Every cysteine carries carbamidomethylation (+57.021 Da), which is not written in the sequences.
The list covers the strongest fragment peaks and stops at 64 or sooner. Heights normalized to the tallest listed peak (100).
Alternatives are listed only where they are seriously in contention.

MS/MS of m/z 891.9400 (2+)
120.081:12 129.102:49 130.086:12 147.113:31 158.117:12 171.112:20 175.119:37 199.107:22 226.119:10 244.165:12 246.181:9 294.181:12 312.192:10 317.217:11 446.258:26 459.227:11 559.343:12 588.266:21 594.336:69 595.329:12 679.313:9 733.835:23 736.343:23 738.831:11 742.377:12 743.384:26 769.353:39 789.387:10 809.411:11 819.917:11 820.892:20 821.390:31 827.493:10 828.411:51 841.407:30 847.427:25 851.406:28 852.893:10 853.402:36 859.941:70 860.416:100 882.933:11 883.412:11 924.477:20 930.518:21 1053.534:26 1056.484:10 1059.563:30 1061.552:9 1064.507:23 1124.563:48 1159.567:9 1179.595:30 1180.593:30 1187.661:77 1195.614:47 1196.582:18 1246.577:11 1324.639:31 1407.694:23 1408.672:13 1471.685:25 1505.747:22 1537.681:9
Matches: {"TPLM[Oxidation]EAAENNHLEAVK": "90%"}
PTMs: oxidation on M4
Calculated mass: 1781.8618 Da
Share of listed intensity explained: 43%
Bonds covered: 13 of 15
Measured neutral mass: 1781.865 Da
Assignments:
  859.941 precursor-CH4SO^2
  129.102 y1-H2O
  1124.563 y10
  1195.614 y11
  769.353 b14^2
  147.113 y1
  1324.639 y12
  841.407 y15^2
  446.258 y4
  1053.534 y9
  1471.685 y13
  733.835 b13^2
  736.343 y13^2
  199.107 b2
  588.266 b5
  171.112 a2
  924.477 y8
  294.181 b3-H2O
  130.086 y1-NH3
  559.343 y5
  317.217 y3
  883.412 precursor-NH3^2
  809.411 y15-CH4SO^2
  459.227 b4
  882.933 precursor-H2O^2
  312.192 b3
  1537.681 b14
  246.181 y2

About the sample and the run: The sample was obtained from Homo sapiens. Conditions of this sample: run type: fraction series; strain: HEK293; material: cells; dose: 250 µg peptide; fraction: 03. The peptides come from proteins digested with trypsin. Tandem mass spectra were obtained by HCD.